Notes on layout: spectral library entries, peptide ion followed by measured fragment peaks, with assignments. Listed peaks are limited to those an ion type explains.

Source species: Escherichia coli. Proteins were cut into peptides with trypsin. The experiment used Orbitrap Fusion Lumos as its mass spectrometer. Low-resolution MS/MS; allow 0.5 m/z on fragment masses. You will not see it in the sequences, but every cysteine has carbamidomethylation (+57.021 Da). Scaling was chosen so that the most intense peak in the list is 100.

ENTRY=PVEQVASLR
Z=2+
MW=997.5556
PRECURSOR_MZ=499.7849
157.09=8 <y1-18>
158.11=13 <y1-17>
169.11=100 <a2>
175.10=49 <y1>
197.09=42 <b2>
271.18=6 <y2-17>
288.14=8 <y2>
326.12=14 <b3>
375.22=10 <y3>
446.33=23 <y4>
454.22=10 <b4>
545.30=25 <y5>
656.33=13 <y6-17>
673.38=29 <y6>
674.32=12 <y6+i>
802.42=76 <y7>
803.45=23 <y7+i>
901.51=29 <y8>
902.47=12 <y8+i>
How sure: 0.99

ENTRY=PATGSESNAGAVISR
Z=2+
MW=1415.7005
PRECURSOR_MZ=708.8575
141.08=100 <a2>
169.13=86 <b2>
175.12=70 <y1>
245.13=29 <y2-17>
270.08=37 <b3>
299.13=25 <a4>
327.13=27 <b4>
375.21=28 <y3>
474.32=27 <y4>
543.28=37 <b6>
602.33=64 <y6>
612.28=29 <b7-18>
673.43=43 <y7>
787.33=29 <y8>
874.40=76 <y9>
875.32=29 <y9+i>
1003.42=33 <y10>
1090.47=54 <y11>
1147.53=83 <y12>
1148.57=44 <y12+i>
1248.53=74 <y13>
1249.51=44 <y13+i>
1319.60=32 <y14>
How sure: 0.99